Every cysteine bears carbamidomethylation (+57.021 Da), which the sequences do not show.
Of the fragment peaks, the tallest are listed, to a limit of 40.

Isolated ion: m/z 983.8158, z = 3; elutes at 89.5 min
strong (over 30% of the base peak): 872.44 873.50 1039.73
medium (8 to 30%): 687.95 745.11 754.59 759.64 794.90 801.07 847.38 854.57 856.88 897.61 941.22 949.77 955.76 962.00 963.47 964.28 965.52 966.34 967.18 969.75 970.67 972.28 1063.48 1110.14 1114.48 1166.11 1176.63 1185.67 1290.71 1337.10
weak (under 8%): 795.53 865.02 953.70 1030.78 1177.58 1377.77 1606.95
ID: (carb)-IGSNLYRESLNSGTASAANQPGDGGTGALK
How sure: long shot
Peak annotations:
794.90	b15-H2O^2
847.38	b7 or b16^2
872.44	y10
873.50	y10 M+1
1030.78	b20-H2O^2
1039.73	b20^2
1063.48	b9
1114.48	y12
1176.63	b10
1177.58	b10 M+1
1185.67	y13
1290.71	b11
1377.77	b12
1606.95	b15

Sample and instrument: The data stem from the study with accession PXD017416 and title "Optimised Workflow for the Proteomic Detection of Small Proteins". Sample source (organism): Bacillus subtilis subsp. subtilis str. 168. The sample: strain: 168 trp+; material: cells; extract: Lys-C digest; method: LTQ Orbitrap Elite, CID. Frag. method: CID. Low-resolution MS/MS; allow 0.5 m/z on fragment masses.